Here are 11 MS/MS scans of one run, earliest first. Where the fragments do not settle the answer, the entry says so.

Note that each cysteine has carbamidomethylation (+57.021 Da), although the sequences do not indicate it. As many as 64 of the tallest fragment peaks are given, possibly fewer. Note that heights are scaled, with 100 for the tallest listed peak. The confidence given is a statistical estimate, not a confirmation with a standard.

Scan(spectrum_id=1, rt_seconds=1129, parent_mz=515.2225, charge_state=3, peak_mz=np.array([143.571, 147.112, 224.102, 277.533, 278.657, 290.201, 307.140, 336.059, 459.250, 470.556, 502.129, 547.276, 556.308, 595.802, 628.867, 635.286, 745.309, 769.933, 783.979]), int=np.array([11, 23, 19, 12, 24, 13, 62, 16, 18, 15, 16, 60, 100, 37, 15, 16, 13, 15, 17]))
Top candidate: EGS[Phospho]PGSQQHPPSQK [fairly high, 90%]
Fragment ions:
y5	556.308
y10++	547.276
y11++	595.802
y5++	278.657
y1	147.112
y4	459.250
b3-H2O	336.059
internal-PGSQQH	635.286

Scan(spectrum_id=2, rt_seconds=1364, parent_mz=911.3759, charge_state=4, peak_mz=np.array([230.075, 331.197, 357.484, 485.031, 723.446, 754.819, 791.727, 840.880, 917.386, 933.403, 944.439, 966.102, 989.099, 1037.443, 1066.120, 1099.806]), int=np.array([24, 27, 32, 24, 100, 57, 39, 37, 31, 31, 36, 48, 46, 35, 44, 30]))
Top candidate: DGGTSYS[Phospho]PQENSHNHSALHSSNSHSSNPSNNPSK [very low, 25%] or DGGTSY[Phospho]SPQENSHNHSALHSSNSHSSNPSNNPSK [very low, 5%] or DGGTSYSPQENSHNHS[Phospho]ALHSSNSHSSNPSNNPSK [very low, 5%] or DGGTS[Phospho]YSPQENSHNHSALHSSNSHSSNPSNNPSK [very low, 5%]
The peaks do not settle the modification site.
Fragment ions for the leading candidate:
y16++	840.880
y9	944.439
y26+++	933.403
y3	331.197
b3	230.075

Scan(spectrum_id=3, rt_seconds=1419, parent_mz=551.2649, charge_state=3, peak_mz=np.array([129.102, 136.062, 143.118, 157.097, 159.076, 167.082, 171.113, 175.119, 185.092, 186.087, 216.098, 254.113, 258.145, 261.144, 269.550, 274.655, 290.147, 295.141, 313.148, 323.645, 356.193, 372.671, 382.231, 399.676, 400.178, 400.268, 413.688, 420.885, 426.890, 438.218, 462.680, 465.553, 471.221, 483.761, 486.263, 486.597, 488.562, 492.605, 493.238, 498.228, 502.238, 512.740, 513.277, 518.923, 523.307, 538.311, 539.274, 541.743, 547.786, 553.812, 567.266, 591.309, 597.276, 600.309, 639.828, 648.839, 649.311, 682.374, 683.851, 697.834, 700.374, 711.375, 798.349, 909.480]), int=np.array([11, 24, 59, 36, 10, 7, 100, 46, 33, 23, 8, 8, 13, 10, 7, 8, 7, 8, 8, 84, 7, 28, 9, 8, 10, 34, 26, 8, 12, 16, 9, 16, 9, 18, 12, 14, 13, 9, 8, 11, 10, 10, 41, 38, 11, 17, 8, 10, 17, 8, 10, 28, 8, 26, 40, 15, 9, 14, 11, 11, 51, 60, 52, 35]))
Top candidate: VASPSQGQVGSSS[Phospho]PKR [fairly high, 90%] or VASPSQGQVGSS[Phospho]SPKR [very low, 5%]
The peaks do not settle the modification site.
Fragment ions for the leading candidate:
b2	171.113
a2	143.118
y7	798.349
y7-H3PO4	700.374
y1	175.119
y3	400.268
y12-H3PO4++	600.309
y13+++	465.553
y13-H3PO4++	648.839
b3	258.145
y13++	697.834
internal-PSQGQ	498.228
y10++	541.743
y4	567.266
y12++	649.311
y11-NH3++	597.276
y7++	399.676

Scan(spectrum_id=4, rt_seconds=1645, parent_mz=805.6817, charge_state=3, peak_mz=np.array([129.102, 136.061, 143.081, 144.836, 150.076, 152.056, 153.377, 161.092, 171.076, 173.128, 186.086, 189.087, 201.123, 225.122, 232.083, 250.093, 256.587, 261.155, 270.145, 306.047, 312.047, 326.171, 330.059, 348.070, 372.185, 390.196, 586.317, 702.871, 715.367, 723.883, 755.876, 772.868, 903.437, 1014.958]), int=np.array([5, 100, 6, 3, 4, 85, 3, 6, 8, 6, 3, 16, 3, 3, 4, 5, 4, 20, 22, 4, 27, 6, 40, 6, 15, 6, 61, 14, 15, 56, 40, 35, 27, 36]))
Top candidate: STVTGERQS[Phospho]GDGQESTEPVENK [very low, 35%] or STVT[Phospho]GERQSGDGQESTEPVENK [very low, 35%] or S[Phospho]TVTGERQSGDGQESTEPVENK [very low, 5%] or ST[Phospho]VTGERQSGDGQESTEPVENK [very low, 5%]
The peaks do not settle the modification site.
Fragment ions for the leading candidate:
y5	586.317
y8	903.437
b3-H2O	270.145
y2	261.155
b2	189.087
y6	715.367
y3-H2O	372.185
b2-H2O	171.076
y3	390.196
internal-EPV	326.171
a2	161.092
y1-H2O	129.102

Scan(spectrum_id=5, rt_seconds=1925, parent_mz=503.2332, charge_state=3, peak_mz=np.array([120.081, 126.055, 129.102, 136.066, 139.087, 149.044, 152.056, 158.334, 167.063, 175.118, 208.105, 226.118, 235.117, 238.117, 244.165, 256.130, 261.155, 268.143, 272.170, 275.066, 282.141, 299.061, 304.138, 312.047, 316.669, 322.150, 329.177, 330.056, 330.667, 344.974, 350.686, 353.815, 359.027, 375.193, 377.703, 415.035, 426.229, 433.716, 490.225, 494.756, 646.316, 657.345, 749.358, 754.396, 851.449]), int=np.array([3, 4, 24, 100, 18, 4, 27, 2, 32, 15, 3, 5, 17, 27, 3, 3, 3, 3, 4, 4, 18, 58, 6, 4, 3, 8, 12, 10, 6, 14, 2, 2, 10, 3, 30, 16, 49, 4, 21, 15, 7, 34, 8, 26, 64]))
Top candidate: S[Phospho]PASPHPPPFTHR [low, 50%] or SPAS[Phospho]PHPPPFTHR [low, 45%]
The peaks do not settle the modification site.
Fragment ions for the leading candidate:
y7	851.449
y7++	426.229
y5	657.345
y6++	377.703
b3-H3PO4	238.117
y6	754.396
y8++	494.756
y1	175.118
y5++	329.177
internal-SPH	322.150
internal-SPH-H2O	304.138
Imm-F	120.081
internal-PAS	256.130

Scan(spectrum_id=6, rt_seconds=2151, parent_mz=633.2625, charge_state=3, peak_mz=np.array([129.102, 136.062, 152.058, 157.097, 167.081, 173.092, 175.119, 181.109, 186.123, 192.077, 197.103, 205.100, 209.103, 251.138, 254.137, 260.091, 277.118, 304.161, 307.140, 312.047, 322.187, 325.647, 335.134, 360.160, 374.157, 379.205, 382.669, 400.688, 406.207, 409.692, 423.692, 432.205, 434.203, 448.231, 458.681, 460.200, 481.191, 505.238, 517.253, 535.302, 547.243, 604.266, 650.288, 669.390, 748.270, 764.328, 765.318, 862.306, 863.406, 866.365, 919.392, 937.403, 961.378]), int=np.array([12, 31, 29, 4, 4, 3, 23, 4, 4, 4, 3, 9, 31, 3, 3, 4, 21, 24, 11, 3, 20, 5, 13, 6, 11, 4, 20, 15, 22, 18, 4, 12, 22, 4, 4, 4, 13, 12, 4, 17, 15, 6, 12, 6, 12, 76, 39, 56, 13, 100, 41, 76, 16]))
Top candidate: AHLGS[Phospho]SDNVATMSNEER [medium, 65%] or AHLGSS[Phospho]DNVATMSNEER [very low, 35%]
The peaks do not settle the modification site.
Fragment ions for the leading candidate:
y7	866.365
b8-H3PO4	764.328
y8	937.403
b8	862.306
y8-H2O	919.392
y6	765.318
b2	209.103
y2	304.161
y1	175.119
b8-H3PO4++	382.669
b3	322.187
b9	961.378
y4	547.243
b9++	481.191
b9-H3PO4	863.406
b7	748.270
b7-H3PO4	650.288
b9-H3PO4++	432.205
y6-H2O++	374.157
b7-H3PO4++	325.647
b5-H3PO4	448.231
a2	181.109
b4	379.205
y8-H2O++	460.200
internal-AT	173.092

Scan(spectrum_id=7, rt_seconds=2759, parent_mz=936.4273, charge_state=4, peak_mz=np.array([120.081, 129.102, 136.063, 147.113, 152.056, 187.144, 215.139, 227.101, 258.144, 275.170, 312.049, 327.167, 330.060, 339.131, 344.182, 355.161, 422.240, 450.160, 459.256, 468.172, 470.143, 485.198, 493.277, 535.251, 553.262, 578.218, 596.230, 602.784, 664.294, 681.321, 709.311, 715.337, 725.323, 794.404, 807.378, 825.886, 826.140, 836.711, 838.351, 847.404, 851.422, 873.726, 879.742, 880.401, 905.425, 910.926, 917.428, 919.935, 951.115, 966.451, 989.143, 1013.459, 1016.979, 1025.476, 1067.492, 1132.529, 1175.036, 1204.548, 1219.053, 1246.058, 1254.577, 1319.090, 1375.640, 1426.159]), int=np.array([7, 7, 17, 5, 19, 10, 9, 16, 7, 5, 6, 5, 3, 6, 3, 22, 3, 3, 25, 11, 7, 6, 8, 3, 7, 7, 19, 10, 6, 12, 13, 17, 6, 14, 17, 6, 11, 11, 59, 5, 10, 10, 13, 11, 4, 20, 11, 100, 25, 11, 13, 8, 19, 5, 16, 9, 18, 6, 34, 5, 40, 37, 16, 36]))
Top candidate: LSS[Phospho]GPEQITLEASSTEGHPGAPSPQHTDQTEAFQK [low, 50%] or LS[Phospho]SGPEQITLEASSTEGHPGAPSPQHTDQTEAFQK [low, 45%]
The peaks do not settle the modification site.
Fragment ions for the leading candidate:
y17++	919.935
y24++	1254.577
y25++	1319.090
y27++	1426.159
y23++	1219.053
y27+++	951.115
internal-PEQ	355.161
y17-H2O++	910.926
y19++	1016.979
y12++	715.337
y14++	807.378
y26++	1375.640
y9	1067.492
internal-PE	227.101
b8-H3PO4	794.404
y25+++	879.742
b7-H3PO4	681.321
y26+++	917.428
y8	966.451
y24+++	836.711
y7	851.422
y10++	602.784
internal-IT-CO	187.144
internal-IT	215.139
y4	493.277
y1-H2O	129.102
b6-H3PO4	553.262
Imm-F	120.081
y2-NH3	258.144
y10	1204.548
b4-H3PO4	327.167
y24-NH3++	1246.058
y1	147.113
y2	275.170
y3	422.240
internal-TLE	344.182

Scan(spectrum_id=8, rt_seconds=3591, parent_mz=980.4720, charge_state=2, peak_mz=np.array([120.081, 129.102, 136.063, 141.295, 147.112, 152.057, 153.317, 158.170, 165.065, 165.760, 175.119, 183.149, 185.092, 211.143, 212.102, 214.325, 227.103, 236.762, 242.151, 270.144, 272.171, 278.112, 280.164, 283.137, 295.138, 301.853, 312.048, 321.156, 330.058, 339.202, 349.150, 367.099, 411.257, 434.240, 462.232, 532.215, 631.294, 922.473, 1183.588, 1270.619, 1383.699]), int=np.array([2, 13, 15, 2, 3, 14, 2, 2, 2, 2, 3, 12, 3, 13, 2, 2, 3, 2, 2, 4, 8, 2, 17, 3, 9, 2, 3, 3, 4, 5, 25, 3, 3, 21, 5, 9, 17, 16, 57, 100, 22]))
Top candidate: QAS[Phospho]PLISPLLNDQACPR [fairly high, 90%]
Fragment ions:
y11	1270.619
y10	1183.588
y12	1383.699
y5	631.294
internal-PL	211.143
internal-PL-CO	183.149
y2	272.171
y1	175.119
internal-PLIS	411.257
internal-SP	185.092
b3	367.099

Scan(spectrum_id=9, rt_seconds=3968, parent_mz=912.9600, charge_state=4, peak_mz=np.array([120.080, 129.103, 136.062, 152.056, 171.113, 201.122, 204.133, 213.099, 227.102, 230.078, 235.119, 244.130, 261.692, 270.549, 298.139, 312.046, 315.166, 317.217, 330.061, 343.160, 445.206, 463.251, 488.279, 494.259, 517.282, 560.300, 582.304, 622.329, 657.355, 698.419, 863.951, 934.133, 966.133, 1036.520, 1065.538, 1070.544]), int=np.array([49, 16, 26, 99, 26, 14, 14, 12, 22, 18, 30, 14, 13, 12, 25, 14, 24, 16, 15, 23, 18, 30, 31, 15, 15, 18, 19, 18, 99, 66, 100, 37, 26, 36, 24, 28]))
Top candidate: IGDGLSPLPHLTESSSFLSTVTSVSRDS[Phospho]PIGNLGK [very low, 20%] or IGDGLS[Phospho]PLPHLTESSSFLSTVTSVSRDSPIGNLGK [very low, 10%]
The peaks do not settle the modification site.
Fragment ions for the leading candidate:
y7	698.419
Imm-F	120.080
y5	488.279
y27+++	966.133
b2	171.113
a4	315.166
b4	343.160
internal-GDG	230.078
y3	317.217
y1-H2O	129.103
b10++	494.259
y2	204.133

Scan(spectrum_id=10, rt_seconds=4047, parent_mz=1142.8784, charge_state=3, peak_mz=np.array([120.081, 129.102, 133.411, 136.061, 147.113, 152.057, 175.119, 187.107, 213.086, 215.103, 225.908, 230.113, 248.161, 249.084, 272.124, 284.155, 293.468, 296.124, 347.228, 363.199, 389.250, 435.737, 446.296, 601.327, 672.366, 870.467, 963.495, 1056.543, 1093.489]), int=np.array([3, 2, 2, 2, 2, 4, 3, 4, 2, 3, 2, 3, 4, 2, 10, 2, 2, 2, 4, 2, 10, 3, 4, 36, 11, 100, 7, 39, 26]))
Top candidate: HNTPSLLEAALTQEAST[Phospho]PDSQVWPTAPDITR [very low, 25%] or HNTPSLLEAALTQEASTPDS[Phospho]QVWPTAPDITR [very low, 15%] or HNTPSLLEAALTQEAS[Phospho]TPDSQVWPTAPDITR [very low, 10%]
The peaks do not settle the modification site.
Fragment ions for the leading candidate:
y8	870.467
y9	1056.543
y5	601.327
y6	672.366
internal-EAA	272.124
y3	389.250
b9	963.495
y8++	435.737
y1	175.119
internal-TQ	230.113
internal-PD	213.086

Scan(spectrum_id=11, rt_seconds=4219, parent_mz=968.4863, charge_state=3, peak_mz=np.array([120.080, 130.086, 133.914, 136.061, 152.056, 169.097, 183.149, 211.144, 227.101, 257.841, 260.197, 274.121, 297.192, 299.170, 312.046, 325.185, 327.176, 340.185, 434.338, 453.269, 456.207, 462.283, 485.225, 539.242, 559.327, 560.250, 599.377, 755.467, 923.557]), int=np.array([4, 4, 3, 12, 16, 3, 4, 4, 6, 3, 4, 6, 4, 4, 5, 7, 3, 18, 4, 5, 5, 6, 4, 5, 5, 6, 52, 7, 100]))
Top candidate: DGSTLTLQTPSS[Phospho]PILCTQPAGVPEILK [very low, 20%] or DGSTLTLQT[Phospho]PSSPILCTQPAGVPEILK [very low, 15%] or DGS[Phospho]TLTLQTPSSPILCTQPAGVPEILK [very low, 10%] or DGSTLTLQTPSSPILCT[Phospho]QPAGVPEILK [very low, 5%]
The peaks do not settle the modification site.
Fragment ions for the leading candidate:
y9	923.557
y5	599.377
internal-PEI	340.185
y7	755.467
internal-PAGV	325.185
internal-LC	274.121
internal-PE	227.101
y9++	462.283
b5-H2O	456.207
internal-PEIL	453.269
internal-PI	211.144
internal-PI-CO	183.149
y1-NH3	130.086
y2	260.197
internal-PA	169.097

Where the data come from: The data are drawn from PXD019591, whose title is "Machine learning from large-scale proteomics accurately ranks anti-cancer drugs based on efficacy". Material from Homo sapiens was analysed. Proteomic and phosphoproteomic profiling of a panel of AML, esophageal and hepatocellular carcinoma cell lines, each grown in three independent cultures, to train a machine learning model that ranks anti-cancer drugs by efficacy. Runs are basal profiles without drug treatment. Protease for the digest: trypsin. The spectra were recorded on Q Exactive Plus.